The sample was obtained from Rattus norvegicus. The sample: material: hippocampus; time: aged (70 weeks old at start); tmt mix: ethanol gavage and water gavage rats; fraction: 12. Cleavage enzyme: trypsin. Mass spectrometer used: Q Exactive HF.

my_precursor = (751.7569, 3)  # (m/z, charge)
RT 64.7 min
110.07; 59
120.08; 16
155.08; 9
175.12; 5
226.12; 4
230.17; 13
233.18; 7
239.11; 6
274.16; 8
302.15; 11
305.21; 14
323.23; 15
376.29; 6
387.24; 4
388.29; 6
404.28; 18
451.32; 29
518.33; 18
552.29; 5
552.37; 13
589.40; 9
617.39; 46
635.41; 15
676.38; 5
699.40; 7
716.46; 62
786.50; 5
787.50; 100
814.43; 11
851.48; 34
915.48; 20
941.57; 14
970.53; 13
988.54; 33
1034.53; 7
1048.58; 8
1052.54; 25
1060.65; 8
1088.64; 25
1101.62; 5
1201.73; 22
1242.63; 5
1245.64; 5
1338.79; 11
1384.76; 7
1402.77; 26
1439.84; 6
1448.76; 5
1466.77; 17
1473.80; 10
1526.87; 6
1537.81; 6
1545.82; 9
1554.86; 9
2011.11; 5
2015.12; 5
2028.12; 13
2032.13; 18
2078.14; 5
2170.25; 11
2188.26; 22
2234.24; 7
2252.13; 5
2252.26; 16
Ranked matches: {"[+304.2071]-VNVVAPGFIHTDM[+15.9949]TK[+304.2071]": "very high"}
Modifications: a TMTpro tag on the N-terminus, oxidation on M13 and a TMTpro tag on K15; Chemical formula: C89[13C]14H167N21[15N]4O28S; Calculated monoisotopic mass: 2252.2484 Da; Intensity explained: 77%; Bond coverage: 13 of 14; Protein: 3-oxoacyl-[acyl-carrier-protein] reductase (Cbr4, Q7TS56); Location: 172-186; Order not fixed by the main ion series: P6-G7
Peak labels: 787.50 (b5) | 716.46 (b4) | 110.07 (immonium H) | 617.39 (b3) | 851.48 (y5-CH4SO) | 988.54 (y6-CH4SO) | 451.32 (y1) | 1402.77 (y10-CH4SO) | 1052.54 (y6) | 1088.64 (b8) | 1201.73 (b9) | 915.48 (y5) | 518.33 (b2) | 404.28 (b1) | 1466.77 (y10) | 120.08 (immonium F) | 635.41 (y3-CH4SO) | 941.57 (b7) | 305.21 (cleaved tag) | 552.37 (y2) | 302.15 (internal PGF) | 814.43 (y4) | 1338.79 (b10) | 1473.80 (y11-CH4SO) | 1554.86 (b12) | 589.40 (a3) | 155.08 (internal PG) | 1060.65 (a8) | 1034.53 (y6-H2O) | 699.40 (y3) | 376.29 (a1) | 1537.81 (y11) | 1526.87 (a12) | 1439.84 (b11) | 239.11 (internal HT) | 1448.76 (y10-H2O) | 552.29 (internal PGFIH) | 1101.62 (y7-CH4SO) | 226.12 (internal APG)